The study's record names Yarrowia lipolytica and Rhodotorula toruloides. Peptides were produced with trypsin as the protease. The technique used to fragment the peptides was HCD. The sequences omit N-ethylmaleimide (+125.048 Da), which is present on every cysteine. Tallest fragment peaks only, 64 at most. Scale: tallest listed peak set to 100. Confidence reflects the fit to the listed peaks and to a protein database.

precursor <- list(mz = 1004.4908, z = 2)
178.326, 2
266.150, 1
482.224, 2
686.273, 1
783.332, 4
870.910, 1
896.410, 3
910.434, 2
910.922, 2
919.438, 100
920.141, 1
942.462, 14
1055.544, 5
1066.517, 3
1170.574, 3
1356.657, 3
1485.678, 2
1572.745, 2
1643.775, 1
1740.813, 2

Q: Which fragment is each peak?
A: 919.44 y_16^2, 942.46 y_8, 1055.54 y_9, 1170.57 y_10, 1356.66 y_11, 1066.52 b_10, 910.43 y_16-H2O^2, 1740.81 y_15, 482.22 int(PPASE), 910.92 y_16-NH3^2, 266.15 int(PPA), 686.27 int(PASEWD), 870.91 y_15^2, 1643.78 y_14

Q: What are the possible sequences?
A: GIPPASEWDIPQLEENGR
How sure: 0.99
Alternative assignments: none close

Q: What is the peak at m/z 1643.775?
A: m/z 1643.775 is y_14: the last 14 residues (ASEWDIPQLEENGR), charge 1+.

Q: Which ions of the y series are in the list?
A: y8, y9, y10, y11, y14, y15 and y16.